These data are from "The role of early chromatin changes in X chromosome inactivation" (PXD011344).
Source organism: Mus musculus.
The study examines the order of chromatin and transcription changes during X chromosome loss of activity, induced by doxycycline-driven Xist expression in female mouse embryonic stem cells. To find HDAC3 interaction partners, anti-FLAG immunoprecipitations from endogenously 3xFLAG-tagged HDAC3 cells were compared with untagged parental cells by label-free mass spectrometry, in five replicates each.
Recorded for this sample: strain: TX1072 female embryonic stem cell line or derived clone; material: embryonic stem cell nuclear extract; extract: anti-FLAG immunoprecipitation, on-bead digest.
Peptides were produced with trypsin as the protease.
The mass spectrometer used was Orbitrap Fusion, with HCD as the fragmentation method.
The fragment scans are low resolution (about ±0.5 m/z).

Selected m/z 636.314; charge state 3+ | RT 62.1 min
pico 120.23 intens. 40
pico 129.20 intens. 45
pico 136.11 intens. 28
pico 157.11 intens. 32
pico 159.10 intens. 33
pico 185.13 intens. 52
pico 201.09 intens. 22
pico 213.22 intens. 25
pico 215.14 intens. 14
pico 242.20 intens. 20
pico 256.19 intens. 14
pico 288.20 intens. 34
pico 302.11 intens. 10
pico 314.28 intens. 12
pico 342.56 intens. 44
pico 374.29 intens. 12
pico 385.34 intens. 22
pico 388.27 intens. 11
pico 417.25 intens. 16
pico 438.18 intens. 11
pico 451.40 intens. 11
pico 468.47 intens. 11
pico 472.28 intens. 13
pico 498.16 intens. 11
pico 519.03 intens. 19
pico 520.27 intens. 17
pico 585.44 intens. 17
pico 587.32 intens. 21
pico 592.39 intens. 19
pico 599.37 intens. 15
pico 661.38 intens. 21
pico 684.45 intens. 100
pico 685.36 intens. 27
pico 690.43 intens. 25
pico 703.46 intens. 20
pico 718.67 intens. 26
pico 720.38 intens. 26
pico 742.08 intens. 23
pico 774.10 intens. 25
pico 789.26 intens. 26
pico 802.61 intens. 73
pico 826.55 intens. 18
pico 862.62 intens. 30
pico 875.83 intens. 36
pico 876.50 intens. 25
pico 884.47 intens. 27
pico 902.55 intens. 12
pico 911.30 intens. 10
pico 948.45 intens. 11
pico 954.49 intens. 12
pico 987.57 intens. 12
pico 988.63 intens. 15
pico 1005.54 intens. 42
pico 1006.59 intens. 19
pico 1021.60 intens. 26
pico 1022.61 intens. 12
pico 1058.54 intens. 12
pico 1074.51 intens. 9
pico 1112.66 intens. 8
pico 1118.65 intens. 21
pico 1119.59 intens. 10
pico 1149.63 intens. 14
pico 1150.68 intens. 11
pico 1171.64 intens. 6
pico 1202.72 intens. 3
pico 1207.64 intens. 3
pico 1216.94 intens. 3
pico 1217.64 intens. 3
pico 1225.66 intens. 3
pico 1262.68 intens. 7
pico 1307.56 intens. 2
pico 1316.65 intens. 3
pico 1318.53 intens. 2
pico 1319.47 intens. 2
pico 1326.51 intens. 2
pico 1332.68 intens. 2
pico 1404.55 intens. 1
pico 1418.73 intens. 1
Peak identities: {"388.27": "y3", "592.39": "y5", "720.38": "y6", "417.25": "y7^2", "948.45": "y8", "1005.54": "y9", "1118.65": "y10", "1217.64": "y11", "1332.68": "y12", "718.67": "y13^2", "826.55": "y15^2", "185.13": "b2", "256.19": "b3", "472.28": "b5", "288.20": "b6^2", "789.26": "b8", "1074.51": "b11", "129.20": "y1-H2O", "987.57": "y9-H2O", "585.44": "b12-H2O^2", "157.11": "a2", "1006.59": "y9 M+1", "1119.59": "y10 M+1"}
Best match: SPAESCDVLGDIQTCIKK (firm, 99%)
Mods: none
Calculated monoisotopic mass: 1905.9176 Da
Organism: Mus musculus
Precursor neutral mass: 1905.920 Da
Residues the ladder does not order: S1-P2, E4-S5, T14-C15, I16-K18